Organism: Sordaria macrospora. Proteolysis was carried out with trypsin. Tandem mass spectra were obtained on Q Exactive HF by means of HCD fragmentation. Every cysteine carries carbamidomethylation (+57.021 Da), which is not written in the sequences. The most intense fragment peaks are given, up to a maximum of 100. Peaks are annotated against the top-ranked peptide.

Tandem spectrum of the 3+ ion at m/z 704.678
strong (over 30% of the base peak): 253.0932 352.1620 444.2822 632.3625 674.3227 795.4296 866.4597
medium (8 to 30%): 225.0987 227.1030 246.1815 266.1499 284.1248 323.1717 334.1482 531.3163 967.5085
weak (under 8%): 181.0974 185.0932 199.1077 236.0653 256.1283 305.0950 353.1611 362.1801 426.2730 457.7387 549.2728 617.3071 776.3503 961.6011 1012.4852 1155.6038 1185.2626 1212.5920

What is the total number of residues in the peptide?
Residues: 21.

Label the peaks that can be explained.
246.1815 (y2) | 444.2822 (y4) | 531.3163 (y5) | 632.3625 (y6) | 795.4296 (y7) | 866.4597 (y8) | 967.5085 (y9) | 1155.6038 (y11) | 1212.5920 (y12) | 253.0932 (b2) | 352.1620 (b3) | 617.3071 (b6) | 674.3227 (b7) | 426.2730 (y4-H2O) | 334.1482 (b3-H2O) | 225.0987 (a2) | 181.0974 (PT-H2O internal) | 185.0932 (SP internal) | 199.1077 (PT internal) | 227.1030 (PE internal) | 266.1499 (PPA internal) | 284.1248 (GPE internal) | 323.1717 (PPAG internal)

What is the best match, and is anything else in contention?
1) DHVPPAGPEGSTTAYTSPTVK (secure)

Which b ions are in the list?
b2, b3, b6 and b7.

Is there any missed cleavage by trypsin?
The peptide contains none.

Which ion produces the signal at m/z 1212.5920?
The annotation at m/z 1212.5920 is y12, which stands for the last 12 residues (GSTTAYTSPTVK), charge 1+.